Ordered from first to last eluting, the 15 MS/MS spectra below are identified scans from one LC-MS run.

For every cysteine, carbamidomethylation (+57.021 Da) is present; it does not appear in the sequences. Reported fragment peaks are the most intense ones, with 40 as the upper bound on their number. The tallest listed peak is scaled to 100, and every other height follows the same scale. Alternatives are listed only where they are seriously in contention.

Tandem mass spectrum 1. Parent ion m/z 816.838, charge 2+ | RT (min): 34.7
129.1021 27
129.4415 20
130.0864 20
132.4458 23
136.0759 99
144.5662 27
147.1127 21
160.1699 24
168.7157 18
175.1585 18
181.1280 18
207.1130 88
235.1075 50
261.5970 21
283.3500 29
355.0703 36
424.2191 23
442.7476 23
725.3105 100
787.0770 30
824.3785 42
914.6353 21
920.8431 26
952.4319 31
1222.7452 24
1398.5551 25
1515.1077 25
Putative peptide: YATDDDQVADDNYK
Reliability: good
Close rivals: nothing close
PTMs: none; Theoretical neutral mass: 1631.6587 Da; Matched intensity: 58%; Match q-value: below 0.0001; Organism: Dicentrarchus labrax; Observed mass: 1631.661 Da; Order taken from the database: Y1-A2, T3-D6, A9-D11, N12-Y13
Explained peaks:
129.10	y1-H2O
130.09	y1-NH3
136.08	imm(Y)
147.11	y1
207.11	a2
235.11	b2
424.22	y3
725.31	y6
824.38	y7
952.43	y8
1398.56	y12

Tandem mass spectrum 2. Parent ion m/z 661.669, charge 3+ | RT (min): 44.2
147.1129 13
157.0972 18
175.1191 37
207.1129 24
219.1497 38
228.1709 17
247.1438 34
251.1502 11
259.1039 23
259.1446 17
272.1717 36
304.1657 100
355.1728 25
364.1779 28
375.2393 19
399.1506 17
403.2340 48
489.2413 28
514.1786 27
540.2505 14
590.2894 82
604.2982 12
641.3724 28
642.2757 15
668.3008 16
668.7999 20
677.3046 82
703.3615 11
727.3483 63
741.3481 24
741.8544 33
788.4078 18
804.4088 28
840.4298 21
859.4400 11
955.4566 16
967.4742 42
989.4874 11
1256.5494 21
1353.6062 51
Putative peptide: GVFVVKPGDEDIHTANER
Reliability: firm
Close rivals: nothing close
PTMs: none; Theoretical neutral mass: 1981.9858 Da; Matched intensity: 74%; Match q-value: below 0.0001; Observed mass: 1981.985 Da; Order taken from the database: G1-V2, G8-E10, A15-E17
Explained peaks:
157.10	b2
175.12	y1
219.15	internal-VF-CO
228.17	internal-VK
247.14	internal-VF
251.15	internal-IH
304.17	b3
355.17	y6-H2O 2+
364.18	y6 2+
375.24	a4
399.15	internal-PGDE
403.23	b4
489.24	y4
514.18	internal-PGDED
590.29	y5
668.30	y12-H2O 2+
668.80	y12-H2O 2+ M+1
677.30	y12 2+
727.35	y6
741.35	y13 2+
741.85	y13 2+ M+1
840.43	y7
955.46	y8
1256.55	y11
1353.61	y12

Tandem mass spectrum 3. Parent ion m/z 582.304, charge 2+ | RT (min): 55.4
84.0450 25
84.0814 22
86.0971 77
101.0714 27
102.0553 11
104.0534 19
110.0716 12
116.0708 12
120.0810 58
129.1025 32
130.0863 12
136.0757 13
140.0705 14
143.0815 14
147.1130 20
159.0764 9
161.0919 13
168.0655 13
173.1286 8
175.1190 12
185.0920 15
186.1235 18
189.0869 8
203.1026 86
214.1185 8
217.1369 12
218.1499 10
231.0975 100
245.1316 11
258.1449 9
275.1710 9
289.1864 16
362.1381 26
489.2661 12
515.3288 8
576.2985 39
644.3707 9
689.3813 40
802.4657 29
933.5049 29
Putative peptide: TEMLLSAEAAK
Reliability: firm
Close rivals: nothing close
PTMs: none; Theoretical neutral mass: 1162.5904 Da; Matched intensity: 71%; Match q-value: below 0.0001; Organism: Dicentrarchus labrax; Observed mass: 1162.593 Da; Order taken from the database: T1-E2, A7-E8
Explained peaks:
84.05	imm(E-H2O)
84.08	imm(K-NH3)
86.10	imm(L/I)
102.06	imm(E)
104.05	imm(M)
129.10	y1-H2O
130.09	y1-NH3
143.08	internal-AA
147.11	y1
159.08	internal-SA
203.10	a2
217.14	internal-ML-CO
218.15	y2
231.10	b2
245.13	internal-ML
289.19	y3
362.14	b3
489.27	y5
576.30	y6
689.38	y7
802.47	y8
933.50	y9

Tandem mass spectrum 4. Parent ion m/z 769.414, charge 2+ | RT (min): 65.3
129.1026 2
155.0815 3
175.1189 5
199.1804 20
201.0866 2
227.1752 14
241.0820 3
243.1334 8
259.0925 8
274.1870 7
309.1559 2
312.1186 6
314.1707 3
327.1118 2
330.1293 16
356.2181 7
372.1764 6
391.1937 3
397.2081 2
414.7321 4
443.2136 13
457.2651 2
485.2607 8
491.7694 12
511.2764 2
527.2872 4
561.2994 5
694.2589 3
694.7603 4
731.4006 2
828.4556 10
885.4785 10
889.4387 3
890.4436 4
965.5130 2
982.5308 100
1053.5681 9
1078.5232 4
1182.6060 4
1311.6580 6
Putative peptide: IIEEAPGPGISAEVR
Reliability: firm
Close rivals: nothing close
PTMs: none; Theoretical neutral mass: 1536.8148 Da; Matched intensity: 90%; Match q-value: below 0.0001; Organism: Dicentrarchus labrax; Observed mass: 1536.813 Da; Order taken from the database: G9-I10, S11-E13
Explained peaks:
155.08	internal-PG
175.12	y1
199.18	a2
201.09	internal-EA
227.18	b2
241.08	internal-EE-H2O
243.13	internal-IE
259.09	internal-EE
274.19	y2
309.16	internal-PGPG
312.12	internal-EEA-H2O
330.13	internal-EEA
356.22	b3
372.18	internal-IEE
414.73	y8 2+
443.21	internal-IEEA
457.27	a4
485.26	b4
491.77	y10 2+
527.29	y11 2+
561.30	y5
731.40	y7
828.46	y8
885.48	y9
965.51	y10-NH3
982.53	y10
1053.57	y11
1182.61	y12
1311.66	y13

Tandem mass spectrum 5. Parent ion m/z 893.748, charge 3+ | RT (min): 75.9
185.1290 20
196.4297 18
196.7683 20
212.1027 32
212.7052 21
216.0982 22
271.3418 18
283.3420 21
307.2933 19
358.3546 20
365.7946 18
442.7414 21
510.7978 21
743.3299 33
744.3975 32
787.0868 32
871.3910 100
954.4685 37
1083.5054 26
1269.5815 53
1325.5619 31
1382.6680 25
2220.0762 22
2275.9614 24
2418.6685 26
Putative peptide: SSSSHSGLQPNSQIGEEMSQNSFIK
Reliability: good
Close rivals: nothing close
PTMs: none; Theoretical neutral mass: 2678.2242 Da; Matched intensity: 38%; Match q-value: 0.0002; Organism: Dicentrarchus labrax; Observed mass: 2678.222 Da; Order taken from the database: S1-L8, P10-Q13, G15-E16, M18-K25
Explained peaks:
743.33	b8
871.39	b9
954.47	y8
1083.51	y9
1269.58	y11
1382.67	y12

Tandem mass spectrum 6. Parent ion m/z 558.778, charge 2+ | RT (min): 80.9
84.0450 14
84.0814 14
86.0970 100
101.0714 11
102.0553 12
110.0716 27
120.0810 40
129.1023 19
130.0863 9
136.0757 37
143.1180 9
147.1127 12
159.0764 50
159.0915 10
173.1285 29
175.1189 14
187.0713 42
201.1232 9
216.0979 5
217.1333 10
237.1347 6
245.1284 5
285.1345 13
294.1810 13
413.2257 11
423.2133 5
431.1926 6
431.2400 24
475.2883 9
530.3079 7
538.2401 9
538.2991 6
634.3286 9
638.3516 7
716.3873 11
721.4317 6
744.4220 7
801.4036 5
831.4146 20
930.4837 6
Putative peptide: DAVDWVHFK
Reliability: firm
Close rivals: nothing close
PTMs: none; Theoretical neutral mass: 1115.5400 Da; Matched intensity: 51%; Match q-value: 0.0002; Organism: Dicentrarchus labrax; Observed mass: 1115.541 Da; Order taken from the database: D1-A2
Explained peaks:
84.08	imm(K-NH3)
110.07	imm(H)
120.08	imm(F)
129.10	y1-H2O
130.09	y1-NH3
147.11	y1
159.08	a2
159.09	imm(W)
187.07	b2
237.13	internal-VH
285.13	internal-HF
294.18	y2
423.21	internal-WVH
431.24	y3
530.31	y4
538.24	internal-DWVH
716.39	y5
831.41	y6
930.48	y7

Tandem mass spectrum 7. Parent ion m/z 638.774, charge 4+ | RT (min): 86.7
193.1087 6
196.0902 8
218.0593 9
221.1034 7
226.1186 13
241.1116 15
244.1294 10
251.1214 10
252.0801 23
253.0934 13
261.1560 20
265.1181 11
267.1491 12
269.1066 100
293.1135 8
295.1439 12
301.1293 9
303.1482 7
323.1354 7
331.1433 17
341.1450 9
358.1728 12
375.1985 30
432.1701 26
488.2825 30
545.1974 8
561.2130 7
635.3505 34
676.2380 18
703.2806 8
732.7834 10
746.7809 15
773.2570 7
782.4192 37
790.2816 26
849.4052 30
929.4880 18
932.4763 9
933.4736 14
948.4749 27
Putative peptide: MHYEDNPTDHDHMFFFLNNK
Reliability: firm
Close rivals: nothing close
PTMs: none; Theoretical neutral mass: 2551.0685 Da; Matched intensity: 70%; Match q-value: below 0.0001; Observed mass: 2551.067 Da; Order taken from the database: M1-H2, P7-H12, N19-K20
Explained peaks:
241.11	a2
244.13	y2-NH3
253.09	internal-DH
261.16	y2
265.12	internal-YE-CO
267.15	internal-FF-CO
269.11	b2
293.11	internal-YE
295.14	internal-FF
301.13	internal-HY
358.17	y3-NH3
375.20	y3
432.17	b3
488.28	y4
545.20	internal-HYED
561.21	b4
635.35	y5
676.24	b5
703.28	internal-PTDHDH
746.78	b12 2+
773.26	b6-NH3
782.42	y6
790.28	b6
929.49	y7

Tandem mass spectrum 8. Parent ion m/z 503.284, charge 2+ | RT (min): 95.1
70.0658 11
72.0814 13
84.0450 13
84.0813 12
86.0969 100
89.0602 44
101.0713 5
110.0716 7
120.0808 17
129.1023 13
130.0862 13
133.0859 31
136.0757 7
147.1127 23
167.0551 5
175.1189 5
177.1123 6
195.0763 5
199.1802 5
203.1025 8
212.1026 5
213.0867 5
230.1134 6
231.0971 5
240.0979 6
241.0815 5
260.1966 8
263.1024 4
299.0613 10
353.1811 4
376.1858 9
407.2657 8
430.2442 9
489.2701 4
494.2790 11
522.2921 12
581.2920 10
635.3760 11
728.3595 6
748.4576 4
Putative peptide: QEIIDFIK
Reliability: firm
Close rivals: nothing close
PTMs: none; Theoretical neutral mass: 1004.5542 Da; Matched intensity: 63%; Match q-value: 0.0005; Organism: Dicentrarchus labrax; Observed mass: 1004.553 Da; Order taken from the database: Q1-E2
Explained peaks:
84.05	imm(E-H2O)
84.08	imm(K-NH3)
86.10	imm(L/I)
101.07	a1
120.08	imm(F)
129.10	y1-H2O
130.09	y1-NH3
147.11	y1
230.11	a2
240.10	b2-H2O
241.08	b2-NH3
260.20	y2
263.10	internal-DF
353.18	b3-H2O
376.19	internal-IDF
407.27	y3
489.27	internal-IIDF
494.28	precursor-H2O 2+
522.29	y4
581.29	b5-H2O
635.38	y5
728.36	b6-H2O
748.46	y6

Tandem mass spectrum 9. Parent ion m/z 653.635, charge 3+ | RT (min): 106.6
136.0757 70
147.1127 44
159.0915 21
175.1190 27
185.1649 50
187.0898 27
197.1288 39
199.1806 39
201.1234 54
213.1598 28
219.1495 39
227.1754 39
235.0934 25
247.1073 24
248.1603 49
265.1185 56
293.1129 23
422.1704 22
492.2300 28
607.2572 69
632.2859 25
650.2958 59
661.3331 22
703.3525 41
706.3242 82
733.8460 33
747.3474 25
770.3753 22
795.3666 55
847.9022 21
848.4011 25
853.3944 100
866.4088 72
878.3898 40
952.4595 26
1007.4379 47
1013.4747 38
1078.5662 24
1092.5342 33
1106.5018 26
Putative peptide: KFMQDPMEVFVDDETK
Reliability: firm
Close rivals: nothing close
PTMs: none; Theoretical neutral mass: 1957.8802 Da; Matched intensity: 42%; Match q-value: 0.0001; Observed mass: 1957.883 Da; Order taken from the database: K1-D5, D13-E14
Explained peaks:
147.11	y1
248.16	y2
492.23	y4
607.26	y5
632.29	b5-H2O
650.30	b5
703.35	internal-PMEVFV
706.32	y6
747.35	b6
853.39	y7
878.39	b7
952.46	y8
1007.44	b8
1106.50	b9

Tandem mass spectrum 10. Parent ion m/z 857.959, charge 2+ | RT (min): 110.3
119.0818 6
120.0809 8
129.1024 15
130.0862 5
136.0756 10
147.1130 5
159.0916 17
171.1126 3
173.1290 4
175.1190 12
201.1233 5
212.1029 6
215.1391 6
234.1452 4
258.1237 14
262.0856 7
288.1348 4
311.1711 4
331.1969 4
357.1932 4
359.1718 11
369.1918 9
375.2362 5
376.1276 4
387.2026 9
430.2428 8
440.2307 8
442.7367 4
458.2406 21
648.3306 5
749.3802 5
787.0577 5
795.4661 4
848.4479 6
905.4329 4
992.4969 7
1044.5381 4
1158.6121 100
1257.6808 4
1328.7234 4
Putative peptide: VTWAVPNVVTASDISR
Reliability: firm
Close rivals: nothing close
PTMs: none; Theoretical neutral mass: 1713.9050 Da; Matched intensity: 73%; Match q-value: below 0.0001; Organism: Dicentrarchus labrax; Observed mass: 1713.903 Da; Order taken from the database: V1-T2, P6-V8, A11-D13, I14-S15
Explained peaks:
159.09	imm(W)
171.11	internal-AV
173.13	a2
175.12	y1
201.12	b2
212.10	internal-PN
258.12	internal-WA
288.13	internal-TW
311.17	internal-VPN
357.19	internal-WAV
359.17	internal-TWA
369.19	b3-H2O
375.24	y3
387.20	b3
430.24	a4
440.23	b4-H2O
458.24	b4
648.33	y6
749.38	y7
848.45	y8
1044.54	y10-NH3
1158.61	y11
1257.68	y12
1328.72	y13

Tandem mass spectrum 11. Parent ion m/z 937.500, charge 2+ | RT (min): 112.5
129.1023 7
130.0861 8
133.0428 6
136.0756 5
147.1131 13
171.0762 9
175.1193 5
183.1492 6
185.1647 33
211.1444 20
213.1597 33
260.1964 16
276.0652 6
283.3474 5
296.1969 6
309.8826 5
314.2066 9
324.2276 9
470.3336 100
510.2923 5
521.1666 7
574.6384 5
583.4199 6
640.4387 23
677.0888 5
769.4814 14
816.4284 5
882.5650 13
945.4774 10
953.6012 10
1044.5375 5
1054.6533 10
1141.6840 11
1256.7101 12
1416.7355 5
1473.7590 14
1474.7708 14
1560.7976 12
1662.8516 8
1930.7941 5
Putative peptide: VLTSGCDSTALEGLPLIK
Reliability: firm
Close rivals: nothing close
PTMs: only the fixed ones; Theoretical neutral mass: 1872.9867 Da; Matched intensity: 83%; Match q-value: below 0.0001; Organism: Dicentrarchus labrax; Observed mass: 1872.985 Da; Order taken from the database: V1-L2, P15-L16
Explained peaks:
129.10	y1-H2O
130.09	y1-NH3
133.04	imm(C(cam))
147.11	y1
183.15	internal-LP-CO
185.16	a2
211.14	internal-LP
213.16	b2
260.20	y2
276.07	internal-CD
296.20	b3-H2O
314.21	b3
324.23	internal-LPL
470.33	y4
583.42	y5
640.44	y6
769.48	y7
882.57	y8
953.60	y9
1054.65	y10
1141.68	y11
1256.71	y12
1416.74	y13
1473.76	y14
1474.77	y14 M+1
1560.80	y15

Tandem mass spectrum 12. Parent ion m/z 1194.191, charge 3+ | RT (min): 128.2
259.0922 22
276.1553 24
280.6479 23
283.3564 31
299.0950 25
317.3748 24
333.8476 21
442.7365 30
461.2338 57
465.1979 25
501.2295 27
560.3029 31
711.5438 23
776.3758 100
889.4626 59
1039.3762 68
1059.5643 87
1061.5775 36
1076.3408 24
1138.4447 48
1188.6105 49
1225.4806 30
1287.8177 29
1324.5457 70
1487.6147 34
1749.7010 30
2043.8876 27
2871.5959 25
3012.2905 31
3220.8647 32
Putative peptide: YGEGDRDMDVSVYDFEEEQQEGLLSEVNAEK
Reliability: good
Close rivals: nothing close
PTMs: none; Theoretical neutral mass: 3579.5471 Da; Matched intensity: 64%; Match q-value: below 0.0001; Observed mass: 3579.551 Da; Order taken from the database: Y1-D9, D14-F15, E16-Q20, G22-L23, S25-E26, N28-A29, E30-K31
Explained peaks:
259.09	internal-EE
276.16	y2
461.23	y4
465.20	internal-SVYD
560.30	y5
776.38	y7
889.46	y8
1039.38	b9
1059.56	y10
1138.44	b10
1188.61	y11
1225.48	b11
1324.55	b12
1487.61	b13
1749.70	b15

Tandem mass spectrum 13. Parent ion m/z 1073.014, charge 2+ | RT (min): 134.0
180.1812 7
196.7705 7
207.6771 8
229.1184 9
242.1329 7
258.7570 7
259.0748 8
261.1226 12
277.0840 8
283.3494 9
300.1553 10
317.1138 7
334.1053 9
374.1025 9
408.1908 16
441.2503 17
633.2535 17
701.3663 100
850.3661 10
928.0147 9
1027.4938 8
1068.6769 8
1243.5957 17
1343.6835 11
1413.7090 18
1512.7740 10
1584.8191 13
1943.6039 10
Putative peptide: GLEM[Oxidation]DAVAVNEEGIPYFFK
Reliability: good
Close rivals: nothing close
PTMs: oxidation on M4; Theoretical neutral mass: 2144.0136 Da; Matched intensity: 63%; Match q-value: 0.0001; Observed mass: 2144.013 Da; Order taken from the database: G1-E3, M4-A6, A8-V9, N10-I14, P15-Y16, F17-K19
Explained peaks:
259.07	internal-EM[Oxidation]-H2O
261.12	internal-PY
277.08	internal-EM[Oxidation]
300.16	b3
334.11	internal-M[Oxidation]DA
408.19	internal-PYF
441.25	y3
633.25	b6
701.37	y5
1243.60	y10
1413.71	y12
1512.77	y13

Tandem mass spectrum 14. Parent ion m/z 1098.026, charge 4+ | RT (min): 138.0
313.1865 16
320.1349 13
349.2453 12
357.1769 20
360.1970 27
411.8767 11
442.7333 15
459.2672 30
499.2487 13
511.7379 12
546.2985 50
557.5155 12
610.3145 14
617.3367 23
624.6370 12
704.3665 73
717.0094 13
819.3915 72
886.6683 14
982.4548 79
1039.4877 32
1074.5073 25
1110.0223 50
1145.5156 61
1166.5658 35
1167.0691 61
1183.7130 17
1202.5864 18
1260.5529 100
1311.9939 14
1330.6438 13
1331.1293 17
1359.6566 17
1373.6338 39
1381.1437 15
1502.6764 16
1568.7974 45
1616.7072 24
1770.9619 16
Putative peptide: HEAFESDLAAHQDRVEQIAAIAQELNELDYYDSASVNAR
Reliability: good
Close rivals: nothing close
PTMs: none; Theoretical neutral mass: 4388.0581 Da; Matched intensity: 72%; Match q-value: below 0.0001; Organism: Dicentrarchus labrax; Observed mass: 4388.075 Da; Order taken from the database: H1-A19, A22-E24, N37-R39
Explained peaks:
313.19	internal-QIA
320.13	b3-H2O
357.18	internal-VEQ
360.20	y3
459.27	y4
546.30	y5
617.34	y6
704.37	y7
819.39	y8
982.45	y9
1074.51	b19 2+
1110.02	b20 2+
1145.52	y10
1166.57	b21 2+
1167.07	b21 2+ M+1
1260.55	y11
1330.64	b24 2+
1373.63	y12
1502.68	y13
1616.71	y14

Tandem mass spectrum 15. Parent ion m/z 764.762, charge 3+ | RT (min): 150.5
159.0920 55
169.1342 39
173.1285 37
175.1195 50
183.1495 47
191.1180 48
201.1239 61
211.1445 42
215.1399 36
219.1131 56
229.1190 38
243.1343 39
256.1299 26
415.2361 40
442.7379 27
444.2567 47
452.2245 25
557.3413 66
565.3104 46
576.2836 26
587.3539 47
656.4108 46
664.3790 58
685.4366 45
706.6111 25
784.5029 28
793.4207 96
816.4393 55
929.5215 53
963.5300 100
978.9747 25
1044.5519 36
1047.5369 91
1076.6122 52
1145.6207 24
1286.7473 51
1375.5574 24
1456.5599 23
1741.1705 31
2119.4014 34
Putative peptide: AFITVLEMTPILGIEVINYR
Reliability: good
Close rivals: nothing close
PTMs: none; Theoretical neutral mass: 2291.2599 Da; Matched intensity: 35%; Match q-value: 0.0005; Observed mass: 2291.264 Da; Order taken from the database: A1-F2, I3-T9, P10-I11, G13-I14, N18-Y19
Explained peaks:
175.12	y1
191.12	a2
219.11	b2
415.24	b4-H2O
452.22	y3
565.31	y4
664.38	y5
793.42	y6
963.53	y8
1076.61	y9
1286.75	y11

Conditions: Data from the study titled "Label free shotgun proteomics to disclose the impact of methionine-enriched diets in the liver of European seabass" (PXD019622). The material is from Dicentrarchus labrax. Proteins were subjected to digestion with trypsin. Tandem mass spectra were obtained on Q Exactive.